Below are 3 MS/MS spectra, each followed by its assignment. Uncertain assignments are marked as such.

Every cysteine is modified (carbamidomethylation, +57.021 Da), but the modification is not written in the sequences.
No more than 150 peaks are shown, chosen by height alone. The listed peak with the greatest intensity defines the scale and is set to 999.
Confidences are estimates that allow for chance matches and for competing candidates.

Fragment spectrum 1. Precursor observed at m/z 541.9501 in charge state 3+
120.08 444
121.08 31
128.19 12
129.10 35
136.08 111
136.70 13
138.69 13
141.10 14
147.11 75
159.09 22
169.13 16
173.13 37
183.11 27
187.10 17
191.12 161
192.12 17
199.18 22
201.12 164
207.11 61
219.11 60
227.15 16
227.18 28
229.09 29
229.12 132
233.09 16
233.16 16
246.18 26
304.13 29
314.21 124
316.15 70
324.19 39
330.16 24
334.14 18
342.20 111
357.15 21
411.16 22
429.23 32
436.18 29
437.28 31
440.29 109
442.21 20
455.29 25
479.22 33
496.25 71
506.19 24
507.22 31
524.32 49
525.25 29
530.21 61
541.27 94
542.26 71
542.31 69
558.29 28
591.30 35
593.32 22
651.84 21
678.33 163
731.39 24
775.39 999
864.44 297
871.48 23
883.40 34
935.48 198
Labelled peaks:
120.08: imm. F
121.08: imm. F isotope
129.10: y1-H2O
147.11: y1
191.12: int FA-CO
192.12: int FA-CO isotope
199.18: int LL-CO
201.12: a2
219.11: int FA
227.18: int LL
229.12: b2
246.18: y2
314.21: a3
324.19: b3-H2O
342.20: b3
437.28: b4-H2O
455.29: b4
530.21: int PSSEE
591.30: y5
678.33: y6
775.39: y7
Likeliest peptide: EVLLSSFAPSSEEVK picked at isotope +2 (prob. 99%)

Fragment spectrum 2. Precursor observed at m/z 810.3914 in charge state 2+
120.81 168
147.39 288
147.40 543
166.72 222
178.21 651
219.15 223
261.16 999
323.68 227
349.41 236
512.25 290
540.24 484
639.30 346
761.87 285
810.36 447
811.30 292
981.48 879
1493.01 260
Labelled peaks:
261.16: y2
512.25: a5
540.24: b5
639.30: b6
981.48: y8
Likeliest peptide: LSSDHVPIMYTN[Deamidated]NK (prob. 50%)

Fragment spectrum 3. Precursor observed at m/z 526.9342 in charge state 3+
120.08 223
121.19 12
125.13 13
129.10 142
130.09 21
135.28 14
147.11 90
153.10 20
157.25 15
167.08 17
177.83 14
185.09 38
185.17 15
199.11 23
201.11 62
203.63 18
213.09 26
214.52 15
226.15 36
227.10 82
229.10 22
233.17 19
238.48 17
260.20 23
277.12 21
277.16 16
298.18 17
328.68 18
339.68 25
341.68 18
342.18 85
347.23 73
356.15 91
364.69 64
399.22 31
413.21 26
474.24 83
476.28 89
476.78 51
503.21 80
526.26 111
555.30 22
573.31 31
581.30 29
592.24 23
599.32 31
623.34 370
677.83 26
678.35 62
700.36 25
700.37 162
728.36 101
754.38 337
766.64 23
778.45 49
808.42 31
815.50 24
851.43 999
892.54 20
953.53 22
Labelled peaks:
120.08: imm. F
129.10: y1-H2O
130.09: y1-NH3
147.11: y1
153.10: b3-H2O^2
199.11: int PE-CO
201.11: int PM-CO
226.15: b2
227.10: int PE
229.10: int PM
260.20: y2
277.12: int EF
347.23: y3
356.15: int PEE
364.69: b6^2
413.21: b7^2
476.28: y4
503.21: int PEEF
581.30: b5
592.24: int PMFES
623.34: y5
700.36: a6
728.36: b6
754.38: y6
851.43: y7
Likeliest peptide: PKPEEFPMFESLK (prob. 99%)

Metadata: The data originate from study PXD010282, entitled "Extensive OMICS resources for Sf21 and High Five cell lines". Species listed for the study: Spodoptera frugiperda and Trichoplusia ni. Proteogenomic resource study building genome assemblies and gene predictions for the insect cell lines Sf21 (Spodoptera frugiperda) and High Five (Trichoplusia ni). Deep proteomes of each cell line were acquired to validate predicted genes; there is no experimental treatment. Proteins were subjected to digestion with trypsin. Fragment peaks have been charge-reduced to 1+ wherever their charge could be determined.